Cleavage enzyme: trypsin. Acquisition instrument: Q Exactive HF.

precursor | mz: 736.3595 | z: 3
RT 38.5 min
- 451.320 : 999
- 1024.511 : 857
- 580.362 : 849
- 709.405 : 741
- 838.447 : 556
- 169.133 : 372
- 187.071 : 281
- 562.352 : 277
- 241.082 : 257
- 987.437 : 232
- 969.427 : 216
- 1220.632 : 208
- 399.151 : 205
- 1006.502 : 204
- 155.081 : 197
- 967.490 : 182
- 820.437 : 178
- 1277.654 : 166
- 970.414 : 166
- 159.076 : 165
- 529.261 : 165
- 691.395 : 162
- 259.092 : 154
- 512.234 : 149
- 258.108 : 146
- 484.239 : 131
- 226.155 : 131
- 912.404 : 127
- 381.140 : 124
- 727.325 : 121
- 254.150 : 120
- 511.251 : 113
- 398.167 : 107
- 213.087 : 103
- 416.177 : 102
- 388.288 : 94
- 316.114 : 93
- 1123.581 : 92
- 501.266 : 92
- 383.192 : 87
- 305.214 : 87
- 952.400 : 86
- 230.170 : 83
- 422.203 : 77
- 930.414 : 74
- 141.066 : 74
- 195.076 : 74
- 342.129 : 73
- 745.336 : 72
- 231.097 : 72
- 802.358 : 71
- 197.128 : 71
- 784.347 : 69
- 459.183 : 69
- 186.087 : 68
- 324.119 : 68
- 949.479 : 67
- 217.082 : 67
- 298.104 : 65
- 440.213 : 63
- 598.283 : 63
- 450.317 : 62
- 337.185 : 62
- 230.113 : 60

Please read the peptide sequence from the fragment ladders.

The precursor ion (m/z 736.3595, charge 3+) has a neutral mass of 2206.057 Da.

y fragments, read from the C-terminus, starting with one water and one proton (19.018):
y1 451.320: +432.302 = K(+304.21)
y2 580.362: +129.042 = E
y3 709.405: +129.043 = E
y4 838.447: +129.042 = E
y5 967.490: +129.043 = E
y6 1024.511: +57.021 = G
y7 1123.581: +99.070 = V
y8 1220.632: +97.051 = P
y9 1277.654: +57.022 = G
Difference between MH+ and the last y ion: 929.41 = an unassigned stretch

b fragments, read from the N-terminus, starting with one proton (1.007):
b2 258.108: +257.101 = a gap consistent with A + W, or C(+57.02) + P, or E + Q
b4 416.177: +158.069 = a gap consistent with A + S, or G + T
b5 529.261: +113.084 = L/I
b7 745.336: +216.075 = a gap consistent with D + T, or E + S
b8 802.358: +57.022 = G
b9 930.414: +128.056 = Q
b10 987.437: +57.023 = G

Putting the steps together: {257.101}{158.069}L{216.075}GQGPVGEEEEK(+304.21). This is not a full sequence. L = Leu or Ile.

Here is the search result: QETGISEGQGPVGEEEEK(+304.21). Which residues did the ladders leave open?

257.101: QE, 257.101 by calculation
158.069: TG, 158.069 by calculation
216.075: SE, 216.075 by calculation
Its calculated mass is 2206.056 Da, and the precursor gives 2206.057.

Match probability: 99%
Assigned peaks: y1 451.32, y2 580.36, y3 709.41, y4 838.45, y5 967.49, y6 1024.51, y7 1123.58, y8 1220.63, y9 1277.65, b2 258.11, b4 416.18, b5 529.26, b7 745.34, b8 802.36, b9 930.41, b10 987.44, y2-H2O 562.35, y3-H2O 691.40, y4-H2O 820.44, y5-H2O 949.48, y6-H2O 1006.50, b2-NH3 241.08, b3-NH3 342.13, b4-H2O 398.17, b4-NH3 399.15, b5-H2O 511.25, b5-NH3 512.23, b6-H2O 598.28, b7-H2O 727.33, b8-H2O 784.35, b9-H2O 912.40, b10-H2O 969.43, b10-NH3 970.41, a2 230.11, a5 501.27, int TG-H2O 141.07, int GP 155.08, int TG 159.08, int PV-CO 169.13, int GQ 186.09, int EG 187.07, int PV 197.13, int ET-H2O 213.09, int SE 217.08, int ET 231.10, int GPV 254.15, int EE 259.09, int GEE-H2O 298.10, int GEE 316.11, int PVGE 383.19, cleaved tag 305.21